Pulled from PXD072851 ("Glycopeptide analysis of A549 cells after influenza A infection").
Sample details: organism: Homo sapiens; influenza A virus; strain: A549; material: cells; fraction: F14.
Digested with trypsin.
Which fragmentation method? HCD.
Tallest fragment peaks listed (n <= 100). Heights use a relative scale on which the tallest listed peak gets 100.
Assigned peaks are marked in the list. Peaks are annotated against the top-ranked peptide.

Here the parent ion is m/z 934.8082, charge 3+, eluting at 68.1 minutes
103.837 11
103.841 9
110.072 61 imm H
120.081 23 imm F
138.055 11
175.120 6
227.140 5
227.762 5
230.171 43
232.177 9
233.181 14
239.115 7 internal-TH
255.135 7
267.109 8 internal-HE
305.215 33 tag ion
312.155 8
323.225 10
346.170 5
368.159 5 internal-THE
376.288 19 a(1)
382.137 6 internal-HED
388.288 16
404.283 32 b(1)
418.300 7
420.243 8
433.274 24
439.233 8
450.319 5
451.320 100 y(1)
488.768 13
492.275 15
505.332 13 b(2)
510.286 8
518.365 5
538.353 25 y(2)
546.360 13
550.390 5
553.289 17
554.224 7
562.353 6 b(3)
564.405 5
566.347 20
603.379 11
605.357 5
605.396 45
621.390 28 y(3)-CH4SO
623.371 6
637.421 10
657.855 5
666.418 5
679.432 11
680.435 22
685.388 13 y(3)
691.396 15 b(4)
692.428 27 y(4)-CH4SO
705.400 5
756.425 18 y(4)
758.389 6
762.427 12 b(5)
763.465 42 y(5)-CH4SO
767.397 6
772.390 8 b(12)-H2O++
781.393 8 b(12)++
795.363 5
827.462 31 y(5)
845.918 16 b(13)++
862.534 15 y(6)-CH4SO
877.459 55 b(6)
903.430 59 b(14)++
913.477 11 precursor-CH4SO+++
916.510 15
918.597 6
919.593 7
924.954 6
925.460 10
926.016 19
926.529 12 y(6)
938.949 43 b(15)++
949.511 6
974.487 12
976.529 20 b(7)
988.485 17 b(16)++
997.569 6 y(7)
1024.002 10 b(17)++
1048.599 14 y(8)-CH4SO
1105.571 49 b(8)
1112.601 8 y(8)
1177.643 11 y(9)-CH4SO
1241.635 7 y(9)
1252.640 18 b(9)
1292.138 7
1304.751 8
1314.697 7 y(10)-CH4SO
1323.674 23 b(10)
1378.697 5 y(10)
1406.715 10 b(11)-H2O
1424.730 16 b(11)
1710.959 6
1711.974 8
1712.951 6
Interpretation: [TMTpro]-VTGEADVEFATHEDAVAAM[Oxidation]SK[TMTpro] (99%)
Error: -0.4 ppm
Share of listed intensity explained: 63%
Cleavages seen: 20 of 20
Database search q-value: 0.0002
Protein match: Heterogeneous nuclear ribonucleoprotein H (HNRNPH1, P31943)
Residues: 327-347
Species: Homo sapiens
Measured neutral mass: 2801.403 Da
Residues whose order the peaks leave open: none